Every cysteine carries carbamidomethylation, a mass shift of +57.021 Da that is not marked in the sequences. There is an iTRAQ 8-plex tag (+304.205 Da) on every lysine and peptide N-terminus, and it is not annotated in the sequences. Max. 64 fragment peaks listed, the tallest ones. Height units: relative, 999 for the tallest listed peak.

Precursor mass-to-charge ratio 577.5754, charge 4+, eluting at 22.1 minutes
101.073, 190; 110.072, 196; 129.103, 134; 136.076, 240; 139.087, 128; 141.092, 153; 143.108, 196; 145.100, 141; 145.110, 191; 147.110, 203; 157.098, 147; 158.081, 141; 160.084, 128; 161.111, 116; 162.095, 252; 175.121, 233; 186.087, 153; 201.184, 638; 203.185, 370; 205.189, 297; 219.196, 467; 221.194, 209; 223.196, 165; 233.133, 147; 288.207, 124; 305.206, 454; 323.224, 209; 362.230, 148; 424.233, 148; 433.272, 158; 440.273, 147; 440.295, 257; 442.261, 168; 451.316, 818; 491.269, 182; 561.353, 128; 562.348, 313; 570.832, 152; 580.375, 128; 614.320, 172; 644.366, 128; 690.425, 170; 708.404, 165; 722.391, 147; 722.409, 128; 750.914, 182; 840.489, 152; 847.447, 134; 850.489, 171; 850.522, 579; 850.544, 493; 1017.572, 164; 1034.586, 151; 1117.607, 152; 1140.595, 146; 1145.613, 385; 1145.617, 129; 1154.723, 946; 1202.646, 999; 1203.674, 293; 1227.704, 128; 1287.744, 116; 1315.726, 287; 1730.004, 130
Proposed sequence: QREELGQGLQGVEQK
Conf.: 0.99
PTMs: only the fixed ones; Chemical formula: C84[13C]14H167N29[15N]2O32; Calculated monoisotopic mass: 2306.2804 Da; Share of listed intensity explained: 25%; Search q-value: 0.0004; From protein: Cytoskeleton associated protein 4 (CKAP4, A0ABI7ZVG0); Species: Felis catus
Fragment matches: 1202.65 b8, 451.32 y1, 562.35 y2-NH3, 1315.73 b9, 750.91 b11(2+), 690.43 a3, 1017.57 b6, 433.27 b1, 424.23 b4(2+), 722.39 b10(2+), 847.45 b4, 1145.62 b7, 722.41 y11-NH3(2+)

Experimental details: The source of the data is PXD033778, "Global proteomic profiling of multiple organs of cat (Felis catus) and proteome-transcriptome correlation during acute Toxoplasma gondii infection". Material from Felis catus was analysed. Sample details: time: 7 days post-infection. The digesting enzyme was trypsin. What were the spectra measured on? TripleTOF 5600.